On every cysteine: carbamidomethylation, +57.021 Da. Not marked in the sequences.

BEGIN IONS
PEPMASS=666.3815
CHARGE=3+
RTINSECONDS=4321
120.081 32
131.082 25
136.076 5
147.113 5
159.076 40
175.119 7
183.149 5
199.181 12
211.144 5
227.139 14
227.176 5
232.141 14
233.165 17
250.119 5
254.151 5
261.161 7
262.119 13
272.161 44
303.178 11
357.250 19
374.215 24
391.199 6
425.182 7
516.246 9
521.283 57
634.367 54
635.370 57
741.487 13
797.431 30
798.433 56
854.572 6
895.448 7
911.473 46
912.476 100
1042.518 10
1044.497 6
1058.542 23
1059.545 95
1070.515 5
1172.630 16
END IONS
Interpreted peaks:
ion	m/z
immonium F	120.081
y1	147.113
a2	199.181
b2	227.176
y3	357.250
y7	741.487
y8	854.572
b9	1044.497
ID: LLCFTHASNVLGTILPIK (0.90)
Chemical formula: C92H153N23O24S; Calculated monoisotopic mass: 1996.1180 Da; Error: +2.4 ppm; Backbone bonds with an ion: 6 of 17; From protein: cysteine desulfurase (GQ588_12655, A0A857DLF7); Organism: Dehalobacter restrictus; Order not shown by the fragments: C3-N9, G12-L15, P16-I17
Likely also present: SALFNYLFAAGR/2 at m/z 665.35, with b2 159.076, y1 175.119, y2 232.141, b3 272.161, y3 303.178, y4 374.215, y5 521.283, y6 634.367, y7 797.431, y8 911.473, y9 1058.542

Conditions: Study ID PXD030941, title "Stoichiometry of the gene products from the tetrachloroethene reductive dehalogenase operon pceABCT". Sample organism: Dehalobacter restrictus. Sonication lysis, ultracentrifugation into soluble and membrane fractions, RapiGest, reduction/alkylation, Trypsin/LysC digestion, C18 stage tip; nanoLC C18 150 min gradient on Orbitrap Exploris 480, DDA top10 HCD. Protease used: trypsin. The fragmentation method was HCD, and the measurements were made on Orbitrap Exploris 480.